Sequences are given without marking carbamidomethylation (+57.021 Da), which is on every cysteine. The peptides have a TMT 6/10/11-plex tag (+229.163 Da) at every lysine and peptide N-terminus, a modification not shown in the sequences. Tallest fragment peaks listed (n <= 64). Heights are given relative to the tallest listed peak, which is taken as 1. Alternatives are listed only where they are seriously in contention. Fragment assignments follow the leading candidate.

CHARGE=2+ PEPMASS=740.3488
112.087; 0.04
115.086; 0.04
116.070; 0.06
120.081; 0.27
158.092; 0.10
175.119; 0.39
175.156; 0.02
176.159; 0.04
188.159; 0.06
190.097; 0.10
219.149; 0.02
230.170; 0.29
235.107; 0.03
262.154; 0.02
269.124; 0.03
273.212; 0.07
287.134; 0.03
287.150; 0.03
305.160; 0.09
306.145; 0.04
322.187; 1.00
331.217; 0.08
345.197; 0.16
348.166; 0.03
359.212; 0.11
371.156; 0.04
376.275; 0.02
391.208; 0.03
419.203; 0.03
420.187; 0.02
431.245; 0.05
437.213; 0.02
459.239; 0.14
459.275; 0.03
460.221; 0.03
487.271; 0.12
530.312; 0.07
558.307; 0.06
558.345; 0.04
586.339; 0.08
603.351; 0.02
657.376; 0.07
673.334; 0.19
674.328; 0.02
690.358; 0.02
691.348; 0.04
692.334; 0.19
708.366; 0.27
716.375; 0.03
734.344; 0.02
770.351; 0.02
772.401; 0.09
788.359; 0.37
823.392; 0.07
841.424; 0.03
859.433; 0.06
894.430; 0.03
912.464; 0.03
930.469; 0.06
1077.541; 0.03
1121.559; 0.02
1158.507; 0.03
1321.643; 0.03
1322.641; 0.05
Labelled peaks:
175.119  y1 +R
322.187  y2 +F
437.213  y3 +N(deam)
692.334  y6 +PTG
345.197  b1 +D
459.239  b2 +N
558.307  b3 +V
673.334  b4 +D
788.359  b5 +D
1158.507  b9
158.092  y1-NH3
305.160  y2-NH3
419.203  y3-H2O
420.187  y3-NH3
674.328  y6-H2O
770.351  b5-H2O
431.245  a2
530.312  a3
371.156  DPTG internal
112.087  Imm-R-NH3
120.081  Imm-F
230.170  tag ion
Sequences that fit: {"DNVDDPTGN(deam)FR": "confident"}
Modifications: deamidation on N9
Molecular formula: C59[13C]4H95N16[15N]O24
Theoretical neutral mass: 1478.6840 Da
Explained intensity: 63%
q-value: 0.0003
Protein: Vesicular integral-membrane protein VIP36 (LMAN2, Q12907)
Taxon: Homo sapiens
Measured neutral mass: 1478.683 Da
Residues the ladder does not order: P6-G8

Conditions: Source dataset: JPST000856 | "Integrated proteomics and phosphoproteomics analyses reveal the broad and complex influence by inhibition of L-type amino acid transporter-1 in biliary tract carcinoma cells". Organism(s): Homo sapiens. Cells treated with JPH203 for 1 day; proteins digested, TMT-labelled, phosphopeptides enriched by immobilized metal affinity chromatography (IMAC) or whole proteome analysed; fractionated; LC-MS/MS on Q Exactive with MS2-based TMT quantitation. Experimental condition: strain: KKU-213; material: biliary tract cancer cells; extract: whole proteome. The protein sample was treated with trypsin for digestion. Measured on Q Exactive.